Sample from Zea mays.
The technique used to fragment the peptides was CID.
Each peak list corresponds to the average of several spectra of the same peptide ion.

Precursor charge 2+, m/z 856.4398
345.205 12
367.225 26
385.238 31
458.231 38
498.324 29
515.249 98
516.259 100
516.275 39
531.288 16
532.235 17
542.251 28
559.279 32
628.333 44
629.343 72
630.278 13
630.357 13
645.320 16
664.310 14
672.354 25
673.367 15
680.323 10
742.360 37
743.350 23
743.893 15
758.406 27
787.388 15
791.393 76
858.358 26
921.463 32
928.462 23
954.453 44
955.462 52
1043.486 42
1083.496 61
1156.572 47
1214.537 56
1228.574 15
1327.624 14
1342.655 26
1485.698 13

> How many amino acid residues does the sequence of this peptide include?
It contains 15 residues.

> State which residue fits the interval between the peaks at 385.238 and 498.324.
Difference 113.086, in line with leucine or isoleucine (L/I) (residue mass 113.084).

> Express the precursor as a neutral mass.
The neutral mass is 1710.865 Da, from (m/z − 1.00728) × 2.

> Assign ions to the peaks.
458.23 = y4 | 515.25 = y5 +G | 628.33 = y6 +I | 791.39 = y7 +Y | 954.45 = y8 +Y | 1083.50 = y9 +E | 542.25 = y9(2+) | 1214.54 = y10 +M | 1327.62 = y11 +L | 664.31 = y11(2+) | 1485.70 = y13 +SA | 743.35 = y13(2+) | 385.24 = b4 | 498.32 = b5 +L | 758.41 = b7 +ME | 921.46 = b8 +Y | 367.23 = b4-H2O | 955.46 = y8 isotope

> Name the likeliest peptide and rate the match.
* LISALMEYYIGPEGR [0.99]